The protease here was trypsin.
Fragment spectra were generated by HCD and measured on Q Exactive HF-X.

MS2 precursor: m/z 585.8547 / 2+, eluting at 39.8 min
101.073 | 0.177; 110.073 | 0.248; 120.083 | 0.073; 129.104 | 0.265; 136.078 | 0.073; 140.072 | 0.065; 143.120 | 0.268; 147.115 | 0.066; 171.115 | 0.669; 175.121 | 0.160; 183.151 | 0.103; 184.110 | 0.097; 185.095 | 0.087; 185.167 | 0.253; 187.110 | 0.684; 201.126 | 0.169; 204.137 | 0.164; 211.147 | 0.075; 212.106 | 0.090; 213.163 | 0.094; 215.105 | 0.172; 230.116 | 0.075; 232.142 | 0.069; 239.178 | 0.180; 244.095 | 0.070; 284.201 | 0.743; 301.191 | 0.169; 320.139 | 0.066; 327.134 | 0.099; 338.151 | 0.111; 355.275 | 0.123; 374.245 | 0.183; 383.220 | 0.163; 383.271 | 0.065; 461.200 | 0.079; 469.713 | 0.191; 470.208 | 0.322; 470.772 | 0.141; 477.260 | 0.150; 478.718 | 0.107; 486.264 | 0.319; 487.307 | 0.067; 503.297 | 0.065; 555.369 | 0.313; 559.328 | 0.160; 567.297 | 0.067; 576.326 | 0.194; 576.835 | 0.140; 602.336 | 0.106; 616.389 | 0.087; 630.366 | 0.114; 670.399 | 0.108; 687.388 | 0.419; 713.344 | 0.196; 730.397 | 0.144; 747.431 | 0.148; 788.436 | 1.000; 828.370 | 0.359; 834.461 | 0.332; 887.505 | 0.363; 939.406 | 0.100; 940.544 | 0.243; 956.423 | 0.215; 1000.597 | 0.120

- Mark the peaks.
  147.115 = y1 +K, 204.137 = y2 +G, 374.245 = y4 +GI, 559.328 = y6 +GQ, 630.366 = y7 +A, 687.388 = y8 +G, 788.436 = y9 +T, 887.505 = y10 +V, 1000.597 = y11 +L, 171.115 = b2 +VA, 284.201 = b3 +L, 383.271 = b4 +V, 129.104 = y1-H2O, 187.110 = y2-NH3, 143.120 = a2, 355.275 = a4, 185.167 = int LV-CO, 201.126 = int VT, 212.106 = int TGA-H2O, 213.163 = int LV, 230.116 = int TGA, 101.073 = immonium Q

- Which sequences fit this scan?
  VALVTGAGQGIGK, 99%